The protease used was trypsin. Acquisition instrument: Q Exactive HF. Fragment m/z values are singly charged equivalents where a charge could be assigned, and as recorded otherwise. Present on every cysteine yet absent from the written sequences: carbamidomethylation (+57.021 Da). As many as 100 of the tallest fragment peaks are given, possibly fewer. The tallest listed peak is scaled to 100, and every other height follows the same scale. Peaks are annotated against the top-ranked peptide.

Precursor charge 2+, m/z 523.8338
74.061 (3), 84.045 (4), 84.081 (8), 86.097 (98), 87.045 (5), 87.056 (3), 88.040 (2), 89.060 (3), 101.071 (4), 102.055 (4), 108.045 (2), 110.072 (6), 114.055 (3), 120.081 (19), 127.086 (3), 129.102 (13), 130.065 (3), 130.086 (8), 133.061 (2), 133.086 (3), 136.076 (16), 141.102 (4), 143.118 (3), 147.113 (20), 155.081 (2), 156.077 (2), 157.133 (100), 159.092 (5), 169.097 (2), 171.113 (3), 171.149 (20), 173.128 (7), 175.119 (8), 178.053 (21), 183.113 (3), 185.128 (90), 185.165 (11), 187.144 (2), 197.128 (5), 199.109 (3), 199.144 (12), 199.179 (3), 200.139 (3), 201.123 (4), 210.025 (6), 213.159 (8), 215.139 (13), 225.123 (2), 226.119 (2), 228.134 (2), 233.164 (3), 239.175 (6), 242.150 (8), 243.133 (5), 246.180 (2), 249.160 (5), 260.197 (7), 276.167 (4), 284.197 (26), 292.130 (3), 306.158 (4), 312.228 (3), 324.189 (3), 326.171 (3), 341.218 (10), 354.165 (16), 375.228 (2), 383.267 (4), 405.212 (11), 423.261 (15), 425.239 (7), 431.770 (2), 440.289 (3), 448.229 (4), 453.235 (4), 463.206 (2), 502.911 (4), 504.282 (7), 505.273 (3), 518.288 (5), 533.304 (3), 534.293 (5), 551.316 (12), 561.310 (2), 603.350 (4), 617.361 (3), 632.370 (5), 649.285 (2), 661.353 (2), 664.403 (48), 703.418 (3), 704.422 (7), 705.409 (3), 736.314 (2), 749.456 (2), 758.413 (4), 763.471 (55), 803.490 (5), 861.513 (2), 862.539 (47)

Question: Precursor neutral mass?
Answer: First m/z − 1.00728, then × 2: 1045.653 Da.

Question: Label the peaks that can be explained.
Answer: Q-NH3 immonium (84.045); K-NH3 immonium (84.081); L/I immonium (86.097); Q immonium (101.071); y1-H2O (129.102); y1-NH3 (130.086); Y immonium (136.076); y1 (147.113); a2 (157.133); int VV-CO (171.149); b2 (185.128); int LV-CO (185.165); int VV (199.144); int LV (213.159); int IQ (242.150); y2 (260.197); b3 (284.197); int QY (292.130); int LVV (312.228); y5-NH3^2+ (324.189); int VIQ (341.218); b4 (383.267); int IQY (405.212); y3 (423.261); y7^2+ (431.770); int VVIQ (440.289); int VIQY (504.282); y4-H2O (533.304); y4-NH3 (534.293); y4 (551.316); y5 (664.403); y6 (763.471); y7 (862.539)

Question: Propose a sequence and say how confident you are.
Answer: {"ALVVIQYLK": "confident, 99%"}

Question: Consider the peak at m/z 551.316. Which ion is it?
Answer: The annotation at m/z 551.316 is y4, which stands for the last 4 residues (QYLK), charge 1+.